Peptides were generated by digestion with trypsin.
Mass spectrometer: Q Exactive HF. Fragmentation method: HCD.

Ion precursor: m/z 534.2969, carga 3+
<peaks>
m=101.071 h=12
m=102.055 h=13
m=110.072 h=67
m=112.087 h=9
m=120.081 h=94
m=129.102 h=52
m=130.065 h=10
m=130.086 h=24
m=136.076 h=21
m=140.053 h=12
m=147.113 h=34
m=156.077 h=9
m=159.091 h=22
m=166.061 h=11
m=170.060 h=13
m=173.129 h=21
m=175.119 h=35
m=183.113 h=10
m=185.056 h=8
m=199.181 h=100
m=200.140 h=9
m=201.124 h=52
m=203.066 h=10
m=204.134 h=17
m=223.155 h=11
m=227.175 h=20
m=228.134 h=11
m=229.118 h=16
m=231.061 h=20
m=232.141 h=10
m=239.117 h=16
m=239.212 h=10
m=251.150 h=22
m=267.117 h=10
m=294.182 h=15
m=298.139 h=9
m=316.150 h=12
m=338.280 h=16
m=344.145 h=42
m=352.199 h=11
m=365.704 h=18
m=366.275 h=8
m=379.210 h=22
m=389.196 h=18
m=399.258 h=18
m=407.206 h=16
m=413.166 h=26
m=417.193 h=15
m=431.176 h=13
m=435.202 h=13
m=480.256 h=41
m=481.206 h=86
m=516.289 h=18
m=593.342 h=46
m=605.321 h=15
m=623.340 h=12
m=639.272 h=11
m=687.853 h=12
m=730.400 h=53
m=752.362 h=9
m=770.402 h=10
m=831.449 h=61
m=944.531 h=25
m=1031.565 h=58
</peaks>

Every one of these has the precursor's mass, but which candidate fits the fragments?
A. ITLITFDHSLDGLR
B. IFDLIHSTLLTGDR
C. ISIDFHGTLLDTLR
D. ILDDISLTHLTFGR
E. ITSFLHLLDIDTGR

D

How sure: 99%
Explained peaks: 110.072 = imm. H, 112.087 = imm. R-NH3, 120.081 = imm. F, 173.129 = IS-CO internal, 175.119 = y_1, 183.113 = IS-H2O internal, 199.181 = a_2, 201.124 = IS internal, 203.066 = DD-CO internal, 223.155 = HL-CO internal, 227.175 = b_2, 229.118 = LD internal, 231.061 = DD internal, 232.141 = y_2, 251.150 = HL internal, 298.139 = DIS-H2O internal, 316.150 = DIS internal, 344.145 = LDD internal, 352.199 = LTH internal, 365.704 = y_6^2, 379.210 = y_3, 431.176 = DDIS internal, 480.256 = y_4, 516.289 = y_9^2, 593.342 = y_5, 687.853 = y_12^2, 730.400 = y_6, 831.449 = y_7, 944.531 = y_8, 1031.565 = y_9